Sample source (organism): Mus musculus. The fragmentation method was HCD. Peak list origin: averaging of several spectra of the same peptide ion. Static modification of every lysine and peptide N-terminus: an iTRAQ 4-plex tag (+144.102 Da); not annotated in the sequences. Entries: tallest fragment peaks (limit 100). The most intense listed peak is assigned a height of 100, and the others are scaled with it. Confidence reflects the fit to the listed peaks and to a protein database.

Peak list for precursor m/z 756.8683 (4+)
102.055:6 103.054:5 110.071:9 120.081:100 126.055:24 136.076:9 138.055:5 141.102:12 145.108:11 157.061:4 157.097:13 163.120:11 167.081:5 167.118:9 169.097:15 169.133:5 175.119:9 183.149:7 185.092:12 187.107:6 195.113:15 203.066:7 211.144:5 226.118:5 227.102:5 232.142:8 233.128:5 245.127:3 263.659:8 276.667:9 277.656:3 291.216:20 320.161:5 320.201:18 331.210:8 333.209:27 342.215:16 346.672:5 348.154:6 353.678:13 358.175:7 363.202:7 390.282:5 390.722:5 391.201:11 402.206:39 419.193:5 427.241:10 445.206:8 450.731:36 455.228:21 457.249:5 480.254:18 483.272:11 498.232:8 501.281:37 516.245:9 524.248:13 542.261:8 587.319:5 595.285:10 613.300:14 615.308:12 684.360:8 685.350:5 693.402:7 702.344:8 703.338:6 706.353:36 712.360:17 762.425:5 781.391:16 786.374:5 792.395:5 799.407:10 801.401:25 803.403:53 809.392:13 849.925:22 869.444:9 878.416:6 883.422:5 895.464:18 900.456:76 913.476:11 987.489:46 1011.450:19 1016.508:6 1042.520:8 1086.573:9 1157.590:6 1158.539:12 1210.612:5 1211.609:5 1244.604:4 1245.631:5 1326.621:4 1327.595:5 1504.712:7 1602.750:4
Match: SVTS[Phospho]PISDFPAPPPYSAVSPPPEAFSR (80%); SVT[Phospho]SPISDFPAPPPYSAVSPPPEAFSR (15%)
Protein match: Synaptopodin-2 (Synpo2, Q91YE8)
Location: 600-626
Identified fragments (best match): 175.119 = y1 +R, 480.254 = y4 +AFS, 706.353 = y6 +PE, 353.678 = y6^2+, 803.403 = y7 +P, 402.206 = y7^2+, 900.456 = y8 +P, 450.731 = y8^2+, 987.489 = y9 +S, 1157.590 = y11 +AV, 801.401 = y15^2+, 849.925 = y16^2+ +P, 232.142 = b1 +S, 331.210 = b2 +V, 809.392 = b6, 1011.450 = b8 +SD, 1326.621 = b11 +FPA, 245.127 = y2-NH3, 786.374 = y7-NH3, 883.422 = y8-NH3, 792.395 = y15-H2O^2+, 501.281 = b4-H3PO4, 878.416 = b7-H2O, 913.476 = b8-H3PO4, 781.391 = a6, 141.102 = internal-PA-CO, 157.097 = internal-SP-CO, 167.081 = internal-SP-H2O, 167.118 = internal-PP-CO, 169.097 = internal-PA, 183.149 = internal-PI-CO, 185.092 = internal-SP, 187.107 = internal-VS, 195.113 = internal-PP, 203.066 = internal-SD, 211.144 = internal-PI, 227.102 = internal-PE, 348.154 = internal-PYS, 358.175 = internal-PPY, 363.202 = internal-PAPP, 419.193 = internal-PYSA, 445.206 = internal-PPYS, 455.228 = internal-PPPY, 516.245 = internal-PPYSA, 542.261 = internal-PPPYS, 613.300 = internal-PPPYSA, 615.308 = internal-PPYSAV, 102.055 = immonium E, 120.081 = immonium F, 136.076 = immonium Y, 145.108 = tag ion